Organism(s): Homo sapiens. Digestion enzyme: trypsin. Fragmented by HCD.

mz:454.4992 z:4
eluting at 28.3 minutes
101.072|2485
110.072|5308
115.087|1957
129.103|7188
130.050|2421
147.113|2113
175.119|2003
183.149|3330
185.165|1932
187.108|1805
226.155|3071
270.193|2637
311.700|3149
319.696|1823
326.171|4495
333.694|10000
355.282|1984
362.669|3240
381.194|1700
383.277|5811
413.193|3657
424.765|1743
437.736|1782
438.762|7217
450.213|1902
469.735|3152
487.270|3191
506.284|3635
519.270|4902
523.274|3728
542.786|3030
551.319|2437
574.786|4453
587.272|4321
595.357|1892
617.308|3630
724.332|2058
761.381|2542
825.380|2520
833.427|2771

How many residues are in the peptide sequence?
It has 15 residues.

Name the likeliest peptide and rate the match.
PKPIDVQVITHHM[+15.9949]QR - 99%

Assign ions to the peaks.
Q immonium at 101.072; H immonium at 110.072; y1 at 175.119; b2 at 226.155; int PID at 326.171; y5^2 at 362.669; y6-64^2 at 381.194; y6^2 at 413.193; y7-64^2 at 437.736; y3 at 450.213; y7^2 at 469.735; y8-64^2 at 487.270; y8^2 at 519.270; y4-64 at 523.274; b5 at 551.319; y9-17^2 at 574.786; y4 at 587.272; y5 at 724.332; y6-64 at 761.381; y6 at 825.380

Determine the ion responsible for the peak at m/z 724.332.
m/z 724.332 = y5; the last 5 residues (HHMQR), charge 1+.

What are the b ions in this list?
b2 and b5.

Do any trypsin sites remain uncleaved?
Count: 0.

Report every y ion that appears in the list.
y1, y3, y4, y5, y6, y7 and y8.